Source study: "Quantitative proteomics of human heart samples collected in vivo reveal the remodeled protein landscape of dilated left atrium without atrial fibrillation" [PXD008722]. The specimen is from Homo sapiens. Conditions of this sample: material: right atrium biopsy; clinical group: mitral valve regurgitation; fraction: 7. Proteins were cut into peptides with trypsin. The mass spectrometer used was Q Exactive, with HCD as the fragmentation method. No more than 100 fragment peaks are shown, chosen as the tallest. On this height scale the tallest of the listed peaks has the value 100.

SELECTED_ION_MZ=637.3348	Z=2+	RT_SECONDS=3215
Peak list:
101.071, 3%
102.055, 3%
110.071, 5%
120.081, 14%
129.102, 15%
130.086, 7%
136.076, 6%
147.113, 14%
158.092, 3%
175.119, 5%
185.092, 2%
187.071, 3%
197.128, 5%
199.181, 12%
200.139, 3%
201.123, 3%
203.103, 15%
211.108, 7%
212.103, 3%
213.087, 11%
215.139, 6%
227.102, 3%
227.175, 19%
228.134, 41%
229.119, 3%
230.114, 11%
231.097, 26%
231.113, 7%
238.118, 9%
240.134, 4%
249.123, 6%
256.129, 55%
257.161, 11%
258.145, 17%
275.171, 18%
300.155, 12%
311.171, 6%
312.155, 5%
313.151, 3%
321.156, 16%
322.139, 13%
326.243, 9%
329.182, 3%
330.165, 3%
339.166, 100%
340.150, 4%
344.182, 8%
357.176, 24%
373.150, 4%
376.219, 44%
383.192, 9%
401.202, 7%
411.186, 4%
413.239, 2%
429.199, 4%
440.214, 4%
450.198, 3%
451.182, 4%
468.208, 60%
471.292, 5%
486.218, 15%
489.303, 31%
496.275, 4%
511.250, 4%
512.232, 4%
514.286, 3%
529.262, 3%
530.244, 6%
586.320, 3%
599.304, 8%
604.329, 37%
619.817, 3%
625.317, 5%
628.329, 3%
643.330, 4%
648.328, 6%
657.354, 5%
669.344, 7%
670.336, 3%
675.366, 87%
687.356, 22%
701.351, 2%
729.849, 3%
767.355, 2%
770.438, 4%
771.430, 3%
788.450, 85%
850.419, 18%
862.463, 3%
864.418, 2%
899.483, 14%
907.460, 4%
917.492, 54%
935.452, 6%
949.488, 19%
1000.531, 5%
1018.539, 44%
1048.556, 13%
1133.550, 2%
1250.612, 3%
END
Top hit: [Formyl]-NITEIADLTQK [very likely, 90%]
Chemical formula: C54H92N14O21; Calculated mass: 1272.6561 Da; Error: -0.9 ppm; Share of listed intensity explained: 75%; Cleavages seen: 9 of 10; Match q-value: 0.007; Organism: Homo sapiens; Observed mass: 1272.655 Da
Ion assignments:
| m/z | ion |
|---|---|
| 101.071 | Q immonium |
| 102.055 | E immonium |
| 129.102 | y_1-H2O |
| 130.086 | y_1-NH3 |
| 147.113 | y_1 |
| 187.071 | int AD |
| 197.128 | int IT-H2O |
| 201.123 | int DL-CO |
| 203.103 | int TE-CO |
| 212.103 | int TQ-H2O |
| 213.087 | int TE-H2O |
| 215.139 | int IT |
| 228.134 | a_2 |
| 229.119 | int DL |
| 230.114 | int TQ |
| 231.097 | int TE |
| 238.118 | b_2-H2O |
| 256.129 | b_2 |
| 257.161 | y_2-H2O |
| 258.145 | y_2-NH3 |
| 275.171 | y_2 |
| 300.155 | int IAD |
| 312.155 | int DLT-H2O |
| 329.182 | a_3 |
| 330.165 | int DLT |
| 339.166 | b_3-H2O |
| 340.150 | b_3-NH3 |
| 344.182 | int ITE |
| 357.176 | b_3 |
| 376.219 | y_3 |
| 401.202 | int ADLT |
| 413.239 | int IADL |
| 429.199 | int EIAD |
| 468.208 | b_4-H2O |
| 471.292 | y_4-H2O |
| 486.218 | b_4 |
| 489.303 | y_4 |
| 586.320 | y_5-H2O |
| 599.304 | b_5 |
| 604.329 | y_5 |
| 628.329 | precursor-H2O^2 |
| 657.354 | y_6-H2O |
| 670.336 | b_6 |
| 675.366 | y_6 |
| 767.355 | b_7-H2O |
| 770.438 | y_7-H2O |
| 771.430 | y_7-NH3 |
| 788.450 | y_7 |
| 899.483 | y_8-H2O |
| 917.492 | y_8 |
| 1000.531 | y_9-H2O |
| 1018.539 | y_9 |